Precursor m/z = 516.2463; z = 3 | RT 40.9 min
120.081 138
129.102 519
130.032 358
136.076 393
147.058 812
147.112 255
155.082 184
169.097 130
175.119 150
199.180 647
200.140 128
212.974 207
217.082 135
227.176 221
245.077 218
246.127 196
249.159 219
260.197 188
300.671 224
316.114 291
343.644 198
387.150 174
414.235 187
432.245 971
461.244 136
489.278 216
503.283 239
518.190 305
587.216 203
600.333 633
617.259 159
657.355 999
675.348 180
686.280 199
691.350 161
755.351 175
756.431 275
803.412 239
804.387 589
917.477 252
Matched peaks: 657.36 y7 | 432.25 y4 | 600.33 y6 | 129.10 y1-H2O | 518.19 b5 | 316.11 internal ADE | 756.43 y8 | 147.11 y1 | 503.28 y5 | 300.67 y6 2+ | 414.24 y4-H2O | 387.15 internal ADEA | 617.26 b6
Sequences that fit:
  MADEAVC(+71.04)VGPAPTSK, 99%
Precursor mass error: +0.2 ppm; Explained intensity: 43%; Source protein: Propionyl-CoA carboxylase alpha chain, mitochondrial (PCCA, A0A3Q1LYL5); Residues: 105-119; Precursor neutral mass: 1545.717 Da

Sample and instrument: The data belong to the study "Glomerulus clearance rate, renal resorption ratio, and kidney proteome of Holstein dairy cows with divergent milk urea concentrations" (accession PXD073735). The sample was sourced from Bos taurus. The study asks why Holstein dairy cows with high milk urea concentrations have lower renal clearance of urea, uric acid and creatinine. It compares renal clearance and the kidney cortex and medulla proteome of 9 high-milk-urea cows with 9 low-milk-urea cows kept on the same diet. Experimental condition: strain: German Holstein; material: kidney cortex and medulla; medium: total mixed ration, 15% crude protein. Proteins were digested with trypsin. The experiment used Q Exactive HF as its mass spectrometer.